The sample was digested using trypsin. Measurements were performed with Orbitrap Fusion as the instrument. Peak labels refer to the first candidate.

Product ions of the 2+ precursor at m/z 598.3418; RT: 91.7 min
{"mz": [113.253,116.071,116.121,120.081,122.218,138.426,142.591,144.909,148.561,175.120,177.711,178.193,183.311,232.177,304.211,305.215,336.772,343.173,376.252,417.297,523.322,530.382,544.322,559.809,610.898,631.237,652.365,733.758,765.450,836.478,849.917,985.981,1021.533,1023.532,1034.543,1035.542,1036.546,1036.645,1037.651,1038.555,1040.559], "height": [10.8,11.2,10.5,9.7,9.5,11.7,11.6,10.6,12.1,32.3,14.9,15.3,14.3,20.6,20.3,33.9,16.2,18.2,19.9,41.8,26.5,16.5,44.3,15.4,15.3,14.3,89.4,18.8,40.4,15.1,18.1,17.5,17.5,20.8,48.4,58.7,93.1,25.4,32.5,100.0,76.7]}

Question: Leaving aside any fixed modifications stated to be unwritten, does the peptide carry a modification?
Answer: Yes, report a TMTpro tag on the N-terminus.

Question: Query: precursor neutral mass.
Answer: Mass (neutral) 1194.669 Da, computed as (m/z − 1.00728) × 2.

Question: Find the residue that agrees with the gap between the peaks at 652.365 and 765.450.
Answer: That is a gap of 113.085, so it matches leucine or isoleucine (L/I) (residue mass 113.084).

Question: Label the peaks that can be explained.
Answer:
mz,ion
175.12,y1 +R
544.32,y5
376.25,b1 +(tmtpro)-A
523.32,b2 +F
652.37,b3 +E
765.45,b4 +I
343.17,y3-17
120.08,imm(F)
305.22,cleaved tag

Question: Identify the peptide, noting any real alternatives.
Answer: (tmtpro)-AFEIAQGR
Confidence: 99%
Could also be: none close

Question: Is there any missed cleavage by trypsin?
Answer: Missed cleavages: none.